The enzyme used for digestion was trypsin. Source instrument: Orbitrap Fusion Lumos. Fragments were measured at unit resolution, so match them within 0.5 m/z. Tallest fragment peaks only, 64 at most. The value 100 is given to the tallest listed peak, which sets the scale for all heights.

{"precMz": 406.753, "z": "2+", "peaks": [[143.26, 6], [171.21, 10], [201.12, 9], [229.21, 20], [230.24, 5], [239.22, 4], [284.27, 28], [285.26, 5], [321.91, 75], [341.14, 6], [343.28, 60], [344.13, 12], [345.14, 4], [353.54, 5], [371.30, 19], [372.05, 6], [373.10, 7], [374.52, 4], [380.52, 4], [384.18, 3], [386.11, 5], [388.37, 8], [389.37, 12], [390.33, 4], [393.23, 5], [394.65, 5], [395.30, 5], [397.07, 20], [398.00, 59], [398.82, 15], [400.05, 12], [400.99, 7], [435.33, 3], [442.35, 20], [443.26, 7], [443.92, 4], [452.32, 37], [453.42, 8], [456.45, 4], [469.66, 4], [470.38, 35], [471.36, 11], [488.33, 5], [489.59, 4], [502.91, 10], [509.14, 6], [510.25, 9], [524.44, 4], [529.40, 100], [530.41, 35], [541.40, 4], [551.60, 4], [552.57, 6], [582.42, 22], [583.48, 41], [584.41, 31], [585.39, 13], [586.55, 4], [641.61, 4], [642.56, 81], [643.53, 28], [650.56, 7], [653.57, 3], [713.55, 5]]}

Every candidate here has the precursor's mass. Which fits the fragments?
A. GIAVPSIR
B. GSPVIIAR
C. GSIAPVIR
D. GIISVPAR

Answer: D

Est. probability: 98%
Explained peaks:
| m/z | ion |
|---|---|
| 143.26 | a2 |
| 171.21 | b2 |
| 229.21 | y2-NH3 |
| 284.27 | b3 |
| 321.91 | y6^2 |
| 343.28 | y3 |
| 371.30 | b4 |
| 398.00 | precursor-H2O^2 |
| 442.35 | y4 |
| 443.26 | y4 iso1 |
| 452.32 | b5-H2O |
| 453.42 | b5-H2O iso1 |
| 470.38 | b5 |
| 471.36 | b5 iso1 |
| 529.40 | y5 |
| 530.41 | y5 iso1 |
| 642.56 | y6 |
| 643.53 | y6 iso1 |